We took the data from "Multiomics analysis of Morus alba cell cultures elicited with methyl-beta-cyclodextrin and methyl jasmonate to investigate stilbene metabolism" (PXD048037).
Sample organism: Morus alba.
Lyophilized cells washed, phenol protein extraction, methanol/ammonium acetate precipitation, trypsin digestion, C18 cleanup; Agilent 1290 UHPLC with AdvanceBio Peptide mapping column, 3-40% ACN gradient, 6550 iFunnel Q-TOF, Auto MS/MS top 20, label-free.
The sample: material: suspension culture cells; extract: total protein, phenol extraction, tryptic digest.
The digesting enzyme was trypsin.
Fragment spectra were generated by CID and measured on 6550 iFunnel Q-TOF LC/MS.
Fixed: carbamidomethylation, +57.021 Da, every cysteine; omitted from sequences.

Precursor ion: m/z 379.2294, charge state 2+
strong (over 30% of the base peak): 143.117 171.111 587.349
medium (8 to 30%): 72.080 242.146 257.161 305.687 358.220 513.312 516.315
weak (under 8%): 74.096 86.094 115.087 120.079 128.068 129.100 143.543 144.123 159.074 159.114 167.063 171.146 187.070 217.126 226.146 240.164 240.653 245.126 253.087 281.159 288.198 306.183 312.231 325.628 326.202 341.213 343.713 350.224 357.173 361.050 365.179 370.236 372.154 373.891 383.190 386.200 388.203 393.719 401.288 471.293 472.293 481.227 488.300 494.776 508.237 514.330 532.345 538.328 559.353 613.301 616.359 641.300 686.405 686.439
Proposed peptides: {"AVADIIR": "55%"}
Annotated peaks: 587.35 = y5, 143.12 = a2, 171.11 = b2, 72.08 = V immonium, 242.15 = b3, 516.32 = y4, 401.29 = y3, 288.20 = y2, 159.07 = internal AD-CO, 187.07 = internal AD, 357.17 = b4, 686.41 = y6, 86.09 = L/I immonium, 343.71 = y6^2